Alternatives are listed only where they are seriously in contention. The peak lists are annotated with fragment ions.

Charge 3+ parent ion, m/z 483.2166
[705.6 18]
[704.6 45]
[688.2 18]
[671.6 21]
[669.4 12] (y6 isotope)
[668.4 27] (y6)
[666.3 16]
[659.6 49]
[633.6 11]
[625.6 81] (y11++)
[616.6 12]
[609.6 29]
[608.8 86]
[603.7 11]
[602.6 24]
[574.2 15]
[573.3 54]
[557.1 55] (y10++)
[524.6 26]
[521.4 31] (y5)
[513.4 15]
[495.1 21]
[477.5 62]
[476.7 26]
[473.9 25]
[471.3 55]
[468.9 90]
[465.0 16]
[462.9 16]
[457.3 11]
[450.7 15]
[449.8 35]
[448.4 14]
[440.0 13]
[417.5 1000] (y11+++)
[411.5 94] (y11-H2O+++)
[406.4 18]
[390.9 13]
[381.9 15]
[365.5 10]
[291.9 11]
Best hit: TPHSGYHFDGSSR - 90%
PTMs: none
Error: +0.2 ppm
Explained intensity: 59%
Backbone bonds with an ion: 4 of 12
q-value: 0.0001
From protein: Tocopherol cyclase (SELMODRAFT_172178, D8RKD2)
Protein positions: 44-56
Taxon: Selaginella moellendorffii
Measured neutral mass: 1446.628 Da
Order not fixed by the main ion series: T1-P2, S4-H7, D9-R13

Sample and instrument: Sample: Selaginella moellendorffii. Digest: trypsin. Acquisition instrument: Orbitrap Fusion Lumos. Expect fragment mass errors of up to 0.5 m/z.